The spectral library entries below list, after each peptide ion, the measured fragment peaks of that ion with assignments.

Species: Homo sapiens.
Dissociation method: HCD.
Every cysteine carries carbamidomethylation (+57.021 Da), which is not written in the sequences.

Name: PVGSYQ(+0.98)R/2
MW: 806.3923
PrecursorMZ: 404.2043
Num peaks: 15
136.076 11 Imm-Y
169.134 662 a2
175.119 72 y1
197.129 206 b2
218.150 11
254.150 24 b3
467.226 20 y3
554.259 35 y4
593.271 31 y5-18
594.261 27
610.296 193
611.281 999 y5
709.364 50
710.350 273 y6
720.337 13
Confidence: very strong

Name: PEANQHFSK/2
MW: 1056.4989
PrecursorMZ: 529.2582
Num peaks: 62
110.072 200 Imm-H
120.075 53
120.082 743 Imm-F
129.103 799 y1-18
130.087 131 y1-17
136.076 113
141.103 80
147.113 166 y1
169.099 87
173.129 85
175.120 361
194.490 71
197.130 90
199.109 999 a2
201.124 150
210.170 64
212.532 70
218.531 78
226.119 109
227.104 816 b2
234.146 386 y2
240.135 163
243.135 109
262.140 146
284.013 75
285.136 111 int HF
288.204 456
294.952 114
298.141 94 b3
300.157 106
315.204 450
325.156 107
326.651 88
339.152 116 b6^2+
354.179 118
373.172 90
381.215 174 y3
391.186 163
429.203 110
441.208 143
451.209 156 int ANQH
511.323 110
518.272 352 y4
540.254 124
561.025 98
580.263 184
598.272 124
652.304 135
670.321 413
677.303 366 b6
690.330 390
760.372 134 y6
761.688 95
769.442 164
814.362 133
831.412 637 y7
856.394 106
857.392 157
942.449 121 y8-18
943.438 432 y8-17
960.458 348 y8
961.474 111
Confidence: very strong

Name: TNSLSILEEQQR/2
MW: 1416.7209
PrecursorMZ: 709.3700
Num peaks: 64
120.082 47
129.067 60
129.103 53
136.076 178
147.114 47
171.077 28
172.073 50
173.129 48 int SL-28
175.120 91 y1
199.072 46 b2-17
199.181 64
201.125 66 int SL
216.099 368 b2
219.101 118
226.119 41
230.114 25
253.119 64
270.145 49
275.173 50
285.120 324 b3-18
301.116 58
303.131 252 b3
303.178 27 y2
353.183 25
354.178 28
370.210 50
371.193 86
376.153 63
382.165 64
398.204 102 b4-18
431.236 149 y3
446.224 27
450.200 26
467.228 77
468.220 68
471.211 125
475.221 49
485.238 92 b5-18
486.227 25
503.245 43 b5
553.297 27
560.281 206 y4
580.311 27
631.337 118
654.358 66
687.381 75
689.323 503 y5
700.867 26
701.391 81
802.409 749 y6
814.480 53
815.474 62
836.357 87
892.896 26
915.491 375 y7
924.376 77
946.433 47
984.513 53 y8-18
1002.525 999 y8
1030.555 67
1115.607 247 y9
1117.597 177
1184.635 24 y10-18
1202.640 265 y10
Confidence: very strong

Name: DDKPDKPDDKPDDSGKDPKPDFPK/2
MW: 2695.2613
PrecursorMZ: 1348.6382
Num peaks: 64
129.102 79 y1-18
213.087 33 int PD
226.120 18
226.155 34 y2-18
244.165 52 y2
341.182 79 int DKP
360.155 26 int PDF
391.234 123 y3
456.208 35 b4
516.245 25
571.235 98 b5
585.302 95 y5-18
603.313 236 y5
668.283 22
699.331 79 b6
700.347 29
796.384 46 b7
810.451 40 y7-18
828.461 999 y7
843.386 15
899.757 24
911.411 113 b8
943.484 31 y8
1009.416 14 b9-17
1026.437 174 b9
1055.021 14 y19-17^2+
1063.527 67 y19^2+
1153.521 93 b21^2+
1169.560 51 y21^2+
1215.636 131 y11
1224.602 19 y22-18^2+
1225.104 45 y22-17^2+
1227.066 47 b22^2+
1233.616 138 y22^2+
1235.079 21
1251.596 14 b11
1282.613 21 y23-17^2+
1284.608 21
1291.136 58 y23^2+
1298.586 29
1330.660 77 y12
1331.133 37
1331.646 83
1339.640 157 p-18^2+
1340.134 314 p-17^2+
1350.606 37
1366.609 64 b12
1481.638 94 b13
1542.746 47 y14
1638.762 44
1670.841 105 y15
1753.783 36 b16
1785.868 43 y16
1850.803 52 b17-18
1851.797 73 b17-17
1868.814 375 b17
1871.780 28
1997.959 36 y18
2093.995 22
2094.970 25
2126.037 24 y19
2306.039 15 b21
2307.095 22
2308.042 14
Confidence: very strong